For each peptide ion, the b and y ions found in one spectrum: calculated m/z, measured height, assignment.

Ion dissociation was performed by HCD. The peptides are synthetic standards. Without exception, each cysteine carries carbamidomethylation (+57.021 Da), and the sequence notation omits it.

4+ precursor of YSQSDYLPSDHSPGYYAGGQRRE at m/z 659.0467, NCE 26
    251.103|214 b2
    379.161|41 b3
    466.193|45 b4
    493.236|36 y13³⁺
    531.578|12 y14³⁺
    550.268|8 y9²⁺
    560.589|36 y15³⁺
    578.778|14 y10²⁺
    581.220|42 b5
    592.940|999 y16³⁺
    627.305|214 y11²⁺
    630.634|277 y17³⁺
    647.273|11 b11²⁺
    670.821|122 y12²⁺
    684.989|199 y18³⁺
    690.789|13 b12²⁺
    723.331|299 y19³⁺
    739.350|173 y13²⁺
    744.284|23 b6
    752.342|958 y20³⁺
    795.028|321 y21³⁺
    796.864|34 y14²⁺
    824.039|454 y22³⁺
    840.380|69 y15²⁺
    857.368|25 b7
    888.906|987 y16²⁺
    945.448|61 y17²⁺
    1026.980|29 y18²⁺
    1084.493|24 y19²⁺
    1128.009|54 y20²⁺

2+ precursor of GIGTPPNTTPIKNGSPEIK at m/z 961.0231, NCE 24
    171.113|20 b2
    260.197|29 y2
    329.182|35 b4
    486.292|39 y4
    796.936|999 y15²⁺
    839.426|29 b9
    847.460|25 y16²⁺
    872.484|25 y8
    875.970|88 y17²⁺
    887.970|39 b18²⁺
    1082.620|99 y10
    1183.668|27 y11
    1435.754|20 b15
    1495.812|41 y14
    1592.864|90 y15

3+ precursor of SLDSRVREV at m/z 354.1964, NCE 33
    118.086|111 y1
    201.123|117 b2
    373.219|999 y6²⁺
    403.230|114 y3
    430.733|570 y7²⁺
    487.275|168 y8²⁺
    502.298|207 y4

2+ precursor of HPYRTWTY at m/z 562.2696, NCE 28
    182.081|407 y1
    235.119|183 b2
    283.129|63 y2
    328.169|10 b5²⁺
    421.209|46 b6²⁺
    471.733|125 b7²⁺
    493.740|450 y7²⁺
    554.283|11 b4
    726.357|33 y5
    841.410|24 b6
    889.420|204 y6
    986.473|999 y7